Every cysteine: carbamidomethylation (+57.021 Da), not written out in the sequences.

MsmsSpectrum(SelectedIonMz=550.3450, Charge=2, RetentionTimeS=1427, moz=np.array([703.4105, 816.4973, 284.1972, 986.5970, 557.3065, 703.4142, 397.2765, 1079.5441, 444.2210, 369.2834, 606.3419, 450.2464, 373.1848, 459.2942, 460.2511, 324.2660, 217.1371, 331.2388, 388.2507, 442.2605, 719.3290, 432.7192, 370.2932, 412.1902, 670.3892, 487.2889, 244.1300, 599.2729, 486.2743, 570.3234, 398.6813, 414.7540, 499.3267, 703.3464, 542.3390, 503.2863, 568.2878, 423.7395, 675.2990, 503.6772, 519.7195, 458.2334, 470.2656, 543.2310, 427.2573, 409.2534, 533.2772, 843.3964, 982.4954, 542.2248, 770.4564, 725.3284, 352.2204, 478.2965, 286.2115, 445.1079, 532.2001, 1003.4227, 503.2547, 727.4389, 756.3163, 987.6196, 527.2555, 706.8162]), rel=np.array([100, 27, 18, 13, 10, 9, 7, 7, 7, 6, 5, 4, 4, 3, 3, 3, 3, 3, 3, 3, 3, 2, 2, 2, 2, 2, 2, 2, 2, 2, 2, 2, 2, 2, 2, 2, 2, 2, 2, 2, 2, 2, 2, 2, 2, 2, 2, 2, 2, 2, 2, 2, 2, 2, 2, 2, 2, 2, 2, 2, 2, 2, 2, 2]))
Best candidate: LGILPFQALK, 98%
Modified residues: none; Elemental formula: C54H90N12O12; Monoisotopic mass: 1098.6801 Da; Bond coverage: 5 of 9; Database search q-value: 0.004; Protein match: Succinate--CoA ligase [ADP-forming] subunit beta (sucC, B2UMH5); Residues: 160-169; Taxon: Akkermansia muciniphila; Residues whose order the peaks leave open: G2-I3, P5-F6, A8-K10
Annotation: 816.4973 [y7], 284.1972 [b3], 986.5970 [y9], 557.3065 [int(PFQAL)], 703.4142 [y6], 397.2765 [b4], 444.2210 [int(PFQA)], 369.2834 [a4], 373.1848 [int(PFQ)], 459.2942 [y4], 331.2388 [y3], 442.2605 [y4-NH3], 486.2743 [int(LPFQ)]

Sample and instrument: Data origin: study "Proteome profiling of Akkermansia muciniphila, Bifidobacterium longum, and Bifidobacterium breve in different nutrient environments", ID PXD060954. organism=Akkermansia muciniphila ATCC BAA-835. Cell pellets lysed in 8 M urea, reduced, FASP alkylation and trypsin digestion, C18 ZipTip desalting; nanoElute C18 (25 cm Aurora) separation on a timsTOF Pro in positive DDA-PASEF mode; spectral counting (NSAF) quantification. Experimental condition: strain: ATCC BAA-835; treatment: monoculture; medium: BHI base medium; material: cell pellet; time: 24 h. Digestion was done with trypsin. The mass spectrometer used for acquisition was timsTOF Pro.